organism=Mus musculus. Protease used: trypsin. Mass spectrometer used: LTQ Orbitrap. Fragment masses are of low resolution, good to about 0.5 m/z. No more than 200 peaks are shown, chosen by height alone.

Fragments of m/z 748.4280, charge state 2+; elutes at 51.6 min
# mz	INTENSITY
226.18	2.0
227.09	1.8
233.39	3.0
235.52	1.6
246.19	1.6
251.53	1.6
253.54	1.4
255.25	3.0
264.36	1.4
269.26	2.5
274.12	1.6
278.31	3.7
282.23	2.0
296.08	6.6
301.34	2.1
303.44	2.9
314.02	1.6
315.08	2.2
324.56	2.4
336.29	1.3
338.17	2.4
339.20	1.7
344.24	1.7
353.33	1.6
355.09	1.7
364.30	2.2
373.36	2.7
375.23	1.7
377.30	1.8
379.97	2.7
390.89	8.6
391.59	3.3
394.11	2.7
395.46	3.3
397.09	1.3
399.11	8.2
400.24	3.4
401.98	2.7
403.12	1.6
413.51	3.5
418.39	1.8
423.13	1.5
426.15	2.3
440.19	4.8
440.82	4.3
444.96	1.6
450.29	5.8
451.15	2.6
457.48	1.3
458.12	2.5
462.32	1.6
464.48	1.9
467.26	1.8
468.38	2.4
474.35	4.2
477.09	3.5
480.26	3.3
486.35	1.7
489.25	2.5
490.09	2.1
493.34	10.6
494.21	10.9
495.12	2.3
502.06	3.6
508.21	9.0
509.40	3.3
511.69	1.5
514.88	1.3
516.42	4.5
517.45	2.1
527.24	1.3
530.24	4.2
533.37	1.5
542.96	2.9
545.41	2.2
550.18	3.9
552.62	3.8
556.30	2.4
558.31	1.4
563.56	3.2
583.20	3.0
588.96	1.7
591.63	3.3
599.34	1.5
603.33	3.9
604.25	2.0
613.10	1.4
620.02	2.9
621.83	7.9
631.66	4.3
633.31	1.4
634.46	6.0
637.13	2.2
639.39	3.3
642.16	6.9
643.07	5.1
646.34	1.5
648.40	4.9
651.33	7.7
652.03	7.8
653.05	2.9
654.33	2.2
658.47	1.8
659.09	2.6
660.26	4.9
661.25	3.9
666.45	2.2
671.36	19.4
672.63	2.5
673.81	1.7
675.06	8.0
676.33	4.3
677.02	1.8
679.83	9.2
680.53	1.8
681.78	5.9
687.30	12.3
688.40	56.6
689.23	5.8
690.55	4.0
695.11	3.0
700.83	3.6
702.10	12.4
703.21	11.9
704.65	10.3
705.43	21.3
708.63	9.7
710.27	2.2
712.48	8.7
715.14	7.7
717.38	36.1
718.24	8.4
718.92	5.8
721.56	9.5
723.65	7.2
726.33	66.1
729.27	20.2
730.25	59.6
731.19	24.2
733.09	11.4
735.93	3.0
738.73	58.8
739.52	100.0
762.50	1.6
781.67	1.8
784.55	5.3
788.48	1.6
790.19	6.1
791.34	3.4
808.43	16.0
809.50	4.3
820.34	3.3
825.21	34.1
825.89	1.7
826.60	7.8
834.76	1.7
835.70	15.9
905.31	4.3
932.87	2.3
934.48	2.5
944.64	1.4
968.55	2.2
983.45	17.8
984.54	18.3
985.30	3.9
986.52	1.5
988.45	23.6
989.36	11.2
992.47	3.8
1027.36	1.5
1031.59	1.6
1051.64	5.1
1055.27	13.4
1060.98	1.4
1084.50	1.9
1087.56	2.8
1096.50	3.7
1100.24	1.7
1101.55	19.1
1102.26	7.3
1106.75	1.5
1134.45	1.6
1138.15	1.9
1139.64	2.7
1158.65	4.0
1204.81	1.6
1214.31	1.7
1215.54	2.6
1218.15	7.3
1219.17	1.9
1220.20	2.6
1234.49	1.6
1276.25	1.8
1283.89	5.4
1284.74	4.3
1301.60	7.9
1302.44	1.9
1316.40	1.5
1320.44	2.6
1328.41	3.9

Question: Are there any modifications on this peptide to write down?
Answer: Affirmative: a heavy SILAC label on R13.

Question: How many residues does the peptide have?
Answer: 13 residues long.

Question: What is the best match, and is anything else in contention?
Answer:
1) HGSIIYHPSLLPR(+6.02) (99%)

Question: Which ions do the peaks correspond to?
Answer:
739.52	p-H2O^2
688.40	y6
825.21	y7
988.45	y8
671.36	b6 or y6-NH3
1101.55	y9
808.43	b7
989.36	y8 M+1
679.83	y12^2
508.21	b5
689.23	y6 M+1
905.31	b8
809.50	b7 M+1
992.47	b9
480.26	a5
509.40	b5 M+1
1087.56	b10-H2O

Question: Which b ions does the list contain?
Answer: b5, b7, b8 and b9.

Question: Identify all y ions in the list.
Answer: y6, y7, y8, y9 and y12.

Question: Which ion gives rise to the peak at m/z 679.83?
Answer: Identity of m/z 679.83: y12^2 - the last 12 residues (GSIIYHPSLLPR), charge 2+.

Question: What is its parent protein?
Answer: Cytosolic 10-formyltetrahydrofolate dehydrogenase (Aldh1l1, Q8R0Y6), residues 100 to 112 (not unique: other genes encoding it, 1).